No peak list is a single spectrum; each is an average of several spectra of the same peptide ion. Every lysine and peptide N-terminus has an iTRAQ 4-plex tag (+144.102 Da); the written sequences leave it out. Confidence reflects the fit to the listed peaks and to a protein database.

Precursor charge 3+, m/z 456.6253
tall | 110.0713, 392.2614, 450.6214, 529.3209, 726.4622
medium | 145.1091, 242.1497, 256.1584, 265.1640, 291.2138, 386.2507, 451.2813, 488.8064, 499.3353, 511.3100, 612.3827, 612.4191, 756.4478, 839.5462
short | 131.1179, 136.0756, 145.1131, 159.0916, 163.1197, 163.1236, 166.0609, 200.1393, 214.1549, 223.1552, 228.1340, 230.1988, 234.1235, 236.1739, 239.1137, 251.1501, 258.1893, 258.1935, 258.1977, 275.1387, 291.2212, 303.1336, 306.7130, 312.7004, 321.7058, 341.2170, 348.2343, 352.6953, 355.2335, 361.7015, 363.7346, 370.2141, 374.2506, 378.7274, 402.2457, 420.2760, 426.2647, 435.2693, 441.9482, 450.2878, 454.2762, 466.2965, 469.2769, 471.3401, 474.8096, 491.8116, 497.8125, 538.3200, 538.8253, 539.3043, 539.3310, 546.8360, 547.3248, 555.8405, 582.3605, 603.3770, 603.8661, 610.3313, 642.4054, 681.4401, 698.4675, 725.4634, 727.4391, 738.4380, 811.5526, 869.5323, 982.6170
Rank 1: IQILNIHTK, probability 0.99
Mods: only the fixed ones | Backbone bonds with an ion: 8 of 8
What each peak is: {"726.4622": "b5", "392.2614": "y2", "110.0713": "imm. H", "450.6214": "p-H2O^3+", "529.3209": "y3", "499.3353": "b3", "612.4191": "b4", "265.1640": "y3^2+", "839.5462": "b6", "256.1584": "y3-H2O^2+", "511.3100": "y3-H2O", "386.2507": "b2", "291.2138": "y1", "145.1091": "whole tag", "242.1497": "internal-QI", "488.8064": "b7^2+", "756.4478": "y5", "642.4054": "y4", "321.7058": "y4^2+", "312.7004": "y4-H2O^2+", "869.5323": "y6", "547.3248": "y8-NH3^2+", "228.1340": "internal-LN", "491.8116": "y7^2+", "546.8360": "y8-H2O^2+", "555.8405": "y8^2+", "698.4675": "a5", "378.7274": "y5^2+", "214.1549": "internal-QI-CO", "435.2693": "y6^2+", "539.3310": "b8^2+", "982.6170": "y7", "355.2335": "internal-QIL", "374.2506": "y2-H2O", "251.1501": "internal-IH", "239.1137": "internal-HT", "811.5526": "a6", "258.1935": "b1", "370.2141": "y5-NH3^2+", "200.1393": "internal-LN-CO", "230.1988": "a1", "471.3401": "a3", "738.4380": "y5-H2O", "426.2647": "y6-H2O^2+", "341.2170": "internal-ILN", "469.2769": "internal-QILN", "223.1552": "internal-IH-CO"}

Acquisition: Species sampled: Plasmodium falciparum. Note that fragmentation was by HCD.